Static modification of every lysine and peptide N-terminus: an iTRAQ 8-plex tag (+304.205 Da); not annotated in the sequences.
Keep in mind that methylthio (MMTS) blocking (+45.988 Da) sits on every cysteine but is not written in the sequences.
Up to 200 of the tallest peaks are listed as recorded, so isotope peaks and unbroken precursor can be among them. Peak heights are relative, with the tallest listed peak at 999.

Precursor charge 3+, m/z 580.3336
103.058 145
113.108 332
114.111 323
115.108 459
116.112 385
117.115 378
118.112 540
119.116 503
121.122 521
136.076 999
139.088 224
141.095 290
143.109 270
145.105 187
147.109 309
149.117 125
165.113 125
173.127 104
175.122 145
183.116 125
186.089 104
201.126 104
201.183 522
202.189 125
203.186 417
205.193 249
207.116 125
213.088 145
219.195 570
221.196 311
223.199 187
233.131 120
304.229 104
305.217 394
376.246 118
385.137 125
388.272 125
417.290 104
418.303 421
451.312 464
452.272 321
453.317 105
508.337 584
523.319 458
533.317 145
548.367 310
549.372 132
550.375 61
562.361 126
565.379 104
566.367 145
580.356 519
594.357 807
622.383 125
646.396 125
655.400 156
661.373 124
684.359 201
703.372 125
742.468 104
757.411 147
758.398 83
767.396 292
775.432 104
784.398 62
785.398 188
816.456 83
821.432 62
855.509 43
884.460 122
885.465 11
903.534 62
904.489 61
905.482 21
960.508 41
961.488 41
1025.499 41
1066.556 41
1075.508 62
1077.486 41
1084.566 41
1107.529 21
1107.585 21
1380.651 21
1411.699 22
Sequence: SYETVLSFGK, probability 0.98
PTMs: only the fixed ones; Formula: C66[13C]14H127N17[15N]2O23; Precursor mass error: +1.6 ppm; Share of listed intensity explained: 37%; Bond coverage: 6 of 9; Organism: Homo sapiens; Precursor neutral mass: 1737.979 Da
Ion assignments:
y1 451.312
y2 508.337
y3 655.400
y5 855.509
b3 684.359
b4 785.398
b5 884.460
b7 1084.566
b4-18 767.396
b7-18 1066.556
Y immonium 136.076
reporter ion 113.108
reporter ion 114.111
reporter ion 115.108
reporter ion 116.112
reporter ion 117.115
reporter ion 118.112
reporter ion 119.116
reporter ion 121.122
b5 13C 885.465

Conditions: The sample material stems from Homo sapiens. Recorded for this sample: strain: Calu-3; material: cells. Protein cleavage by trypsin. Acquisition instrument: TripleTOF 5600.